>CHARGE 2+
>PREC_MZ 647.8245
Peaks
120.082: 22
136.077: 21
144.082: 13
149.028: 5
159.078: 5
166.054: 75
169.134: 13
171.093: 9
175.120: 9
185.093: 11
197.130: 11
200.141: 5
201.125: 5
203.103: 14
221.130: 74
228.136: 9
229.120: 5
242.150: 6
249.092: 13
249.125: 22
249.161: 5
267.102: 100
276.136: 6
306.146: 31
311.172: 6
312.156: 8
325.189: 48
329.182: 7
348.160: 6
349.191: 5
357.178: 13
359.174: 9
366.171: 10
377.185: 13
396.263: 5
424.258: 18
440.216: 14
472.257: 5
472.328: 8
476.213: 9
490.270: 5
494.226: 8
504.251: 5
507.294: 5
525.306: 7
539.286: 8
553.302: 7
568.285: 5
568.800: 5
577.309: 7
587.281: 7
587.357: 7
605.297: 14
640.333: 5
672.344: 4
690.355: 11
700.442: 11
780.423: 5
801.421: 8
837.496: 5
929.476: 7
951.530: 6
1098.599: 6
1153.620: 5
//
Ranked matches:
- TFGALDPVQVTM(+15.99) [0.99]
Theoretical neutral mass: 1293.6275 Da | Precursor mass error: +5.4 ppm | Intensity explained: 77% | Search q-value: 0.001 | Measured neutral mass: 1293.634 Da | Specificity: one end was not made by the enzyme
Fragment annotation:
m/z 120.08: immonium F
m/z 166.05: y(1)
m/z 169.13: PV-CO internal
m/z 197.13: PV internal
m/z 200.14: VQ-CO internal
m/z 201.13: VT internal
m/z 203.10: y(2)-CH4SO
m/z 221.13: a(2)
m/z 228.14: VQ internal
m/z 229.12: LD internal
m/z 242.15: GAL internal
m/z 249.09: y(2)-H2O
m/z 249.13: b(2)
m/z 267.10: y(2)
m/z 276.14: FGA internal
m/z 306.15: b(3)
m/z 311.17: QVT-H2O internal
m/z 312.16: DPV internal
m/z 325.19: PVQ internal
m/z 329.18: QVT internal
m/z 348.16: y(3)-H2O
m/z 349.19: a(4)
m/z 357.18: GALD internal
m/z 359.17: b(4)-H2O
m/z 366.17: y(3)
m/z 377.19: b(4)
m/z 424.26: PVQV internal
m/z 440.22: DPVQ internal
m/z 472.26: b(5)-H2O
m/z 490.27: b(5)
m/z 494.23: y(4)
m/z 525.31: PVQVT internal
m/z 587.28: b(6)-H2O
m/z 605.30: b(6)
m/z 672.34: y(6)-H2O
m/z 690.36: y(6)
m/z 801.42: b(8)
m/z 929.48: b(9)

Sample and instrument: Source organism: Arabidopsis thaliana. Sample details: strain: Col-0; genotype: wild type; material: seedlings (cotyledons); treatment: lincomycin; time: 6 days after sowing; extract: soluble protein fraction. Protein cleavage by trypsin. What were the spectra measured on? Q Exactive.